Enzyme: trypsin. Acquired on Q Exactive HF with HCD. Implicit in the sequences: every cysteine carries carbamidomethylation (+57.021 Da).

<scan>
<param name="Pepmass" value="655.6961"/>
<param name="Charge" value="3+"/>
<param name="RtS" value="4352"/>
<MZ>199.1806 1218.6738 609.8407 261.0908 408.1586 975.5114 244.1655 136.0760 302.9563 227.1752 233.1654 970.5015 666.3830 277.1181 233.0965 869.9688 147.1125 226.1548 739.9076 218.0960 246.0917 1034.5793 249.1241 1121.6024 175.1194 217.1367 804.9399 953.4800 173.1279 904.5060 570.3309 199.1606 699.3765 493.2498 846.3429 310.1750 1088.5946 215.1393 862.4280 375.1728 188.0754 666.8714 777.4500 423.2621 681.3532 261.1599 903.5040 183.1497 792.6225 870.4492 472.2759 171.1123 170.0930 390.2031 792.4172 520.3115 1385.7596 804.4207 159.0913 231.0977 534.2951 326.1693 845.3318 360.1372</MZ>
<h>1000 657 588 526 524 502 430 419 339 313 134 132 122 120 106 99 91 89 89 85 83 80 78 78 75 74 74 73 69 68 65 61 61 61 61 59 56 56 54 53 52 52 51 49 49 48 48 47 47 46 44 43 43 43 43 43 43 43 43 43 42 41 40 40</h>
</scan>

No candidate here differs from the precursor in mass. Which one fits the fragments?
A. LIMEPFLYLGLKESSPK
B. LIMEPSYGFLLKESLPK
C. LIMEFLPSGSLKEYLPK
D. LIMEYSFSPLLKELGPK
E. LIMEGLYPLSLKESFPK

Option C.

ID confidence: secure
Interpreted peaks: a2 at 199.18, y11 at 1218.67, y11(2+) at 609.84, int. ME at 261.09, int. MEF at 408.16, y2 at 244.17, Imm-Y at 136.08, b2 at 227.18, int. FL-CO at 233.17, b9-H2O at 970.50, y12(2+) at 666.38, int. EF at 277.12, int. ME-CO at 233.10, y1 at 147.11, y2-H2O at 226.15, y13(2+) at 739.91, y9 at 1034.58, int. EF-CO at 249.12, y6 at 777.45, int. FL at 261.16, int. EFL at 390.20, y4 at 520.31, int. LKEY at 534.30